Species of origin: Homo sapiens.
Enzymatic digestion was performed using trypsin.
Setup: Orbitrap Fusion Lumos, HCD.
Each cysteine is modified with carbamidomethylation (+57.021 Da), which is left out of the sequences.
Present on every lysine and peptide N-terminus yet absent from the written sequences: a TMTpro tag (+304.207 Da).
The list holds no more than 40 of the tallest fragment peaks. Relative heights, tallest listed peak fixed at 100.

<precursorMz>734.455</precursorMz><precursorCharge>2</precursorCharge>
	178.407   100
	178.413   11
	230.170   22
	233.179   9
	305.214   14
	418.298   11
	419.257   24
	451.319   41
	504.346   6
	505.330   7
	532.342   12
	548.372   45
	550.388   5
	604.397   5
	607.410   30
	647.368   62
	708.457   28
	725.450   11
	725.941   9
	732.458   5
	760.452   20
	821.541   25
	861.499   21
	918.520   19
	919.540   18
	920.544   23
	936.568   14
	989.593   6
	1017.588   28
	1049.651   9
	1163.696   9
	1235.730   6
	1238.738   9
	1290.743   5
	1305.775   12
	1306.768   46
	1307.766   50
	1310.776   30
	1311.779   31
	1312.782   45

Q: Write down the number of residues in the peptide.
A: Number of residues: 8.

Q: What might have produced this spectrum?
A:
#1 NLDITGVK - 99%

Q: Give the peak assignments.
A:
* 305.214 = whole tag
* 419.257 = b1
* 451.319 = y1
* 504.346 = a2
* 532.342 = b2
* 550.388 = y2
* 607.410 = y3
* 647.368 = b3
* 708.457 = y4
* 725.450 = precursor-H2O++
* 725.941 = precursor-NH3++
* 732.458 = a4
* 760.452 = b4
* 821.541 = y5
* 861.499 = b5
* 918.520 = b6
* 919.540 = y6-NH3
* 936.568 = y6
* 989.593 = a7
* 1017.588 = b7
* 1049.651 = y7

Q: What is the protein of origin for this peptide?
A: SAFB-like transcription modulator (SLTM, Q9NWH9), residues 38 to 45.

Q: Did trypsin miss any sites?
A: None.